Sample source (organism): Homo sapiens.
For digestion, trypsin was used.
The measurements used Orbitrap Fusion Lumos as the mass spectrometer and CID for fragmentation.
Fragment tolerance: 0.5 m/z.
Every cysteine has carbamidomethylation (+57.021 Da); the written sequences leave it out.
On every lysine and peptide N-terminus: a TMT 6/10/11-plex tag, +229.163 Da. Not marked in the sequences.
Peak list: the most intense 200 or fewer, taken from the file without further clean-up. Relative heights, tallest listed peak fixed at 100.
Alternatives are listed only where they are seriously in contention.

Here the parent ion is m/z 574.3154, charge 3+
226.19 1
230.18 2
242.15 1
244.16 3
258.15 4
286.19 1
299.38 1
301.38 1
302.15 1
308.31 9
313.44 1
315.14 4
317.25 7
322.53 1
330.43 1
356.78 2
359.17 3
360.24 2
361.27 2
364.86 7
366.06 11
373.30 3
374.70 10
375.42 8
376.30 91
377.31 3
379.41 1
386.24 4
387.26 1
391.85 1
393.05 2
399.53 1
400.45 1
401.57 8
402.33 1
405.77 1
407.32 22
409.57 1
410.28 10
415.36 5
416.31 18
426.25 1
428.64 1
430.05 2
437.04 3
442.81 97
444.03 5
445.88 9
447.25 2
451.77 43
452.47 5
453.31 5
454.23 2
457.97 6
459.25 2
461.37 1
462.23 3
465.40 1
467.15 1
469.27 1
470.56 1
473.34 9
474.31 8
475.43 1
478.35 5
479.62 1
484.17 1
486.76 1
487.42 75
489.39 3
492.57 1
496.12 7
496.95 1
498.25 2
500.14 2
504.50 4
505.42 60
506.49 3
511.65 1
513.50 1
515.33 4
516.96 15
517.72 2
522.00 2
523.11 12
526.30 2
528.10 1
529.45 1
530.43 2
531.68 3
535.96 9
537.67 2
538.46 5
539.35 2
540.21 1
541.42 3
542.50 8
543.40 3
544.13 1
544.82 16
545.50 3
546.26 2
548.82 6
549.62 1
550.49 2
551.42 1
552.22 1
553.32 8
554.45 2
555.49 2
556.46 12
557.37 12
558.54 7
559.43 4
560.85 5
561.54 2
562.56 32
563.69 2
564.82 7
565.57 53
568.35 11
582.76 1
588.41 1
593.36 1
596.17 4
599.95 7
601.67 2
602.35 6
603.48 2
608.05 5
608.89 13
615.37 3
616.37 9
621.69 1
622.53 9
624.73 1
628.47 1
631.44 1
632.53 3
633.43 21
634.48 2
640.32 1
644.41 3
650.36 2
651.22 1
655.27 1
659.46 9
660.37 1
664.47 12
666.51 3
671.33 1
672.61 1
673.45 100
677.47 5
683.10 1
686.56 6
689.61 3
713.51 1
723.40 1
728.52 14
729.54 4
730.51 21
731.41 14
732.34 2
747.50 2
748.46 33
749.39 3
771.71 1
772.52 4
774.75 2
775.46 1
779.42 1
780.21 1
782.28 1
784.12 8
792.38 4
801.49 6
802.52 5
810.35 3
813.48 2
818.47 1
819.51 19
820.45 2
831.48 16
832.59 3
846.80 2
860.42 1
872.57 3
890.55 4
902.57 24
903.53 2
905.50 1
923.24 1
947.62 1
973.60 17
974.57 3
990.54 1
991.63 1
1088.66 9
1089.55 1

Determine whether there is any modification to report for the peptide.
No, nothing to report.

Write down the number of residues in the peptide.
Length: 12 residues.

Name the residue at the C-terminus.
Lysine, i.e. K.

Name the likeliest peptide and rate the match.
MIGQATAADQEK - near certain

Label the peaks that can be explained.
361.27 [b1], 376.30 [y1], 377.31 [y1 M+1], 407.32 [b6-18^2+], 410.28 [y5^2+], 416.31 [b6^2+], 442.81 [b7-18^2+], 445.88 [y6^2+], 451.77 [b7^2+], 487.42 [b8^2+], 505.42 [y2], 506.49 [y2 M+1], 535.96 [b9-18^2+], 544.82 [b9^2+], 568.35 [precursor-18^3+], 608.89 [b10^2+], 616.37 [y3-17], 633.43 [y3], 634.48 [y3 M+1], 659.46 [b4], 660.37 [b4 M+1], 664.47 [b11-18^2+], 673.45 [b11^2+], 730.51 [b5], 748.46 [y4], 749.39 [y4 M+1], 801.49 [y5-18], 819.51 [y5], 820.45 [y5 M+1], 831.48 [b6], 832.59 [b6 M+1], 890.55 [y6], 902.57 [b7], 903.53 [b7 M+1], 973.60 [b8], 1088.66 [b9], 1089.55 [b9 M+1]

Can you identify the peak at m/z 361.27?
Identity of m/z 361.27: b1 - the first residue (M), charge 1+.

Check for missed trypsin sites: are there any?
None.